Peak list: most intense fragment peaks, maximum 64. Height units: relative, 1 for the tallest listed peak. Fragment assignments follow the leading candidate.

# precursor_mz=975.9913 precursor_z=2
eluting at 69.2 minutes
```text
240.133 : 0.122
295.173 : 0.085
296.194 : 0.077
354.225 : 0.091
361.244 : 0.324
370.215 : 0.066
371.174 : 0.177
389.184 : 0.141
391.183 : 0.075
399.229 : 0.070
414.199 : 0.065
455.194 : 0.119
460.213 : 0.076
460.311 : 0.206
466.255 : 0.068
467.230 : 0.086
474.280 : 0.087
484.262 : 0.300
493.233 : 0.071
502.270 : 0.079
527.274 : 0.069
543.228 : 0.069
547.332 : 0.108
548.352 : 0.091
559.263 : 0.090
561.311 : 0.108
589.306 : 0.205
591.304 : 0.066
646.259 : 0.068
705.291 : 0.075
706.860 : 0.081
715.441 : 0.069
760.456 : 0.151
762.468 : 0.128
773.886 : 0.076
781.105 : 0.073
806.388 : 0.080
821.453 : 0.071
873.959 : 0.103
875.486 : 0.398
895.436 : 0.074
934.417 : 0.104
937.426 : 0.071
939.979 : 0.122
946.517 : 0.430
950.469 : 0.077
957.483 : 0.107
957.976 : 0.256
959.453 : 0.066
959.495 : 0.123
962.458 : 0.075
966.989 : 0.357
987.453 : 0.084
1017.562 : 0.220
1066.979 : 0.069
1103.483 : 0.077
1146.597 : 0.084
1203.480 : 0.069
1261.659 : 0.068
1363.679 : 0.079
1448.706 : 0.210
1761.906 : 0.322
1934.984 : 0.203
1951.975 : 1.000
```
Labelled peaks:
y3 361.244
y4 460.311
y7 760.456
y8 875.486
y9 946.517
y10 1017.562
y11 1146.597
y14 1448.706
y17 1761.906
b4 389.184
b5 502.270
b6 589.306
b4-H2O 371.174
b5-H2O 484.262
b10-NH3 987.453
prec-NH3^2 966.989
Peptide: GMISLSTNEAADNVSVTLK via the M+1 peak (confidence 0.65); GMISLSTN[Deamidated]EAADNVSVTLK (confidence 0.25)
Observed mass: 1949.968 Da (M+1 peak)

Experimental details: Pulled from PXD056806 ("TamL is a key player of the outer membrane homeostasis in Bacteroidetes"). The sample comes from Flavobacterium johnsoniae. Experimental condition: medium: CYE medium. Proteins were cut into peptides with trypsin. Acquisition instrument: timsTOF Pro.